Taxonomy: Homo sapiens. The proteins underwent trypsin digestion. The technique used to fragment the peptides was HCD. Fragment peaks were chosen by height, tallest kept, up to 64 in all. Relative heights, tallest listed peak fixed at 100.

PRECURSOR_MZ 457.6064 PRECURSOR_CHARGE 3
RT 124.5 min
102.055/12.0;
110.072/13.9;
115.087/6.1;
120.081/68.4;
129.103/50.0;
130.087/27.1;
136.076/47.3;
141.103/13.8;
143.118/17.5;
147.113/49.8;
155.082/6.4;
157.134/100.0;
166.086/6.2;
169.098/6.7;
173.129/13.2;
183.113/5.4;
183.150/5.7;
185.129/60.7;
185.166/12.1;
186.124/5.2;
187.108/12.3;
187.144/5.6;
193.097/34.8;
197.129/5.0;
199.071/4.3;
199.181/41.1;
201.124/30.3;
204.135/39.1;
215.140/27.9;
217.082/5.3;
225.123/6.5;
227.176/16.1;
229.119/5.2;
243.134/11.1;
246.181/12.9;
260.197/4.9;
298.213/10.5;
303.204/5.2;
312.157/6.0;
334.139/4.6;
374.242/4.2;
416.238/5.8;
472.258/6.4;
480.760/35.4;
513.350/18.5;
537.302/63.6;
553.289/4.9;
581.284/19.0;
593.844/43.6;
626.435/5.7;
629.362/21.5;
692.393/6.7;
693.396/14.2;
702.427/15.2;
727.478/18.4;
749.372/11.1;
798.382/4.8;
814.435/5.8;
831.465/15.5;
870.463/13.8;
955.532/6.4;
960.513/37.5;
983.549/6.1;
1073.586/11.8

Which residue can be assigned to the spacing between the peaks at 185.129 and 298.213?
Here the gap is 113.084, a match for leucine or isoleucine (L/I) with its residue mass of 113.084.

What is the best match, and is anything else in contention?
LALLEEARTAVGK
Chance of being right: 0.99

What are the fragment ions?
102.055 (immonium E), 129.103 (y1-H2O), 130.087 (y1-NH3), 147.113 (y1), 157.134 (a2), 185.129 (b2), 186.124 (y2-H2O), 187.108 (y2-NH3), 199.181 (internal LL-CO), 204.135 (y2), 215.140 (internal LE-CO), 225.123 (internal LE-H2O), 227.176 (internal LL), 243.134 (internal LE), 298.213 (b3), 303.204 (y3), 374.242 (y4), 416.238 (y8(2+)), 480.760 (y9(2+)), 537.302 (y10(2+)), 593.844 (y11(2+)), 629.362 (y12(2+)), 702.427 (y7), 814.435 (y8-NH3), 831.465 (y8), 960.513 (y9)

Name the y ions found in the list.
y1, y2, y3, y4, y7, y8, y9, y10, y11 and y12.